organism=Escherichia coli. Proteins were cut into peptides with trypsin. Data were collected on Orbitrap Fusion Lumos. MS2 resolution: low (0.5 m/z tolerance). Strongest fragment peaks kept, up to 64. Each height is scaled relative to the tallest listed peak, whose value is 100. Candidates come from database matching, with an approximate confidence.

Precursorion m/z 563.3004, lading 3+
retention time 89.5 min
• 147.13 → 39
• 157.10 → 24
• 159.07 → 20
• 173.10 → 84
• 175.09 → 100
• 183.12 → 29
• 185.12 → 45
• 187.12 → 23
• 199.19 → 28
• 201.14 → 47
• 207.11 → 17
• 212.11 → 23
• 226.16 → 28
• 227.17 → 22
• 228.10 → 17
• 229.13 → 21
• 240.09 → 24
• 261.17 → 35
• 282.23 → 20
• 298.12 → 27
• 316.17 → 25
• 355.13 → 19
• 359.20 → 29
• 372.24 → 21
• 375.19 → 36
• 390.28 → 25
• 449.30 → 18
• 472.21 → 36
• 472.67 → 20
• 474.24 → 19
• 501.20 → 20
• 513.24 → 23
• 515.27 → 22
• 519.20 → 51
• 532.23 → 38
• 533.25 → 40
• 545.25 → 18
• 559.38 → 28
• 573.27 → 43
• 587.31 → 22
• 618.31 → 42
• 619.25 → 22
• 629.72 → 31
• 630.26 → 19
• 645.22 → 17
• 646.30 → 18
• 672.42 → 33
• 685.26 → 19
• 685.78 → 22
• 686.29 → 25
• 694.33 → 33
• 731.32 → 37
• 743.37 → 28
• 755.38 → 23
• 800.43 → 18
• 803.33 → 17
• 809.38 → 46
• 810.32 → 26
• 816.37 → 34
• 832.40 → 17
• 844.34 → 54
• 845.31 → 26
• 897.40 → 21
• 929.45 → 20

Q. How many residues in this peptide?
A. It contains 16 residues.

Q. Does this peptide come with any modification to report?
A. No, none to report.

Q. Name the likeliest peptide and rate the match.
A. ERASEISALIVEEGGK
Certainty: near certain, 99%

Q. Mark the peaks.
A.
y1 147.13
y3 261.17
y4 390.28
y5 519.20
y6 618.31
y7 731.32
b5 573.27
b6 686.29
b14^2 743.37
y2-NH3 187.12
y5-H2O 501.20
b7-H2O 755.38
a5 545.25
b8 or y8 844.34
y6 iso1 619.25